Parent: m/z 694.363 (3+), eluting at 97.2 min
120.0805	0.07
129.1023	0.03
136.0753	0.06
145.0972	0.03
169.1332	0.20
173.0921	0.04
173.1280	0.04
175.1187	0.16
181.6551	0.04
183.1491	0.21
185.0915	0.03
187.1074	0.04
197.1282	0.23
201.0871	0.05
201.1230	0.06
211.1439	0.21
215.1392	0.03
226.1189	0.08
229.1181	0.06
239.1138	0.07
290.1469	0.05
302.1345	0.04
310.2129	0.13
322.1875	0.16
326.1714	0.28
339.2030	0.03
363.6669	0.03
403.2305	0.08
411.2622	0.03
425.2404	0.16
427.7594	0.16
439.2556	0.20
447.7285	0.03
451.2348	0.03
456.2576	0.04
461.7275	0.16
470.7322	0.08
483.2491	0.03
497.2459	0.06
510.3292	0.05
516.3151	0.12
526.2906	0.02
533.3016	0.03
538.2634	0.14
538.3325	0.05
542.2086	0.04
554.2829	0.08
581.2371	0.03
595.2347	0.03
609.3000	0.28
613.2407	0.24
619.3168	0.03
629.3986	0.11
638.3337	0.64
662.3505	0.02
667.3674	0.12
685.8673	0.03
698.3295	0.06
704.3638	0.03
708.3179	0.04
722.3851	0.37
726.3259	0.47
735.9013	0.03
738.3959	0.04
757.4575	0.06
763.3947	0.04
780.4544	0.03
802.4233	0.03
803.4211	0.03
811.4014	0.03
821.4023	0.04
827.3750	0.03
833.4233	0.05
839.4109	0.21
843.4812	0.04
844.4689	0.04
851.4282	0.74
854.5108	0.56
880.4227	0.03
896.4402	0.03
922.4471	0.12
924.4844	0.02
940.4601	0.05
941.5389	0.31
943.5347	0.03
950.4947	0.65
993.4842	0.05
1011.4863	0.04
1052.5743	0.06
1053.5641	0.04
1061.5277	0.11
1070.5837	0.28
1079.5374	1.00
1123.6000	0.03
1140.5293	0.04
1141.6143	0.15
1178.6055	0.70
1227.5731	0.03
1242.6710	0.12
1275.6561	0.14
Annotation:
175.1187	y1 +R
290.1469	y2 +D
403.2305	y3 +I
516.3151	y4 +L
629.3986	y5 +L
757.4575	y6 +Q
854.5108	y7 +P
427.7594	y7^2+
941.5389	y8 +S
1070.5837	y9 +E
1141.6143	y10 +A
1242.6710	y11 +T
239.1138	b2 +TH
542.2086	b5 +GMD
613.2407	b6 +A
726.3259	b7 +I
363.6669	b7^2+
839.4109	b8 +L
940.4601	b9 +T
470.7322	b9^2+
1011.4863	b10 +A
1140.5293	b11 +E
1227.5731	b12 +S
1052.5743	y9-18
1053.5641	y9-17
1123.6000	y10-18
595.2347	b6-18
708.3179	b7-18
821.4023	b8-18
922.4471	b9-18
461.7275	b9-18^2+
993.4842	b10-18
497.2459	b10-18^2+
698.3295	a7
302.1345	int(TAE)
339.2030	int(PQL)
Possible identities:
- THGMDAILTAESPQLLIDR (0.99)
Modified residues: none | Elemental formula: C89H149N25O30S | Bond coverage: 15 of 18 | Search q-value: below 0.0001 | Species: Mycobacterium tuberculosis | Precursor neutral mass: 2080.067 Da | Order not shown by the fragments: T1-H2, G3-D5
Apparently also in the isolation window: LPVEVELASEFR (2+), giving b2 211.1439, b3 310.2129, y2 322.1875, b4 439.2556, y4 538.2634, y5 609.3000, b6 667.3674, y6 722.3851, b7 780.4544, y7 851.4282, y8 950.4947, y9 1079.5374, y10 1178.6055, y11 1275.6561

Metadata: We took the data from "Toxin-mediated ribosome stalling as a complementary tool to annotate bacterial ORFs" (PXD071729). The sample was prepared from Mycobacterium tuberculosis H37Rv. Peptides were produced with trypsin as the protease. The spectra were recorded on Orbitrap Eclipse.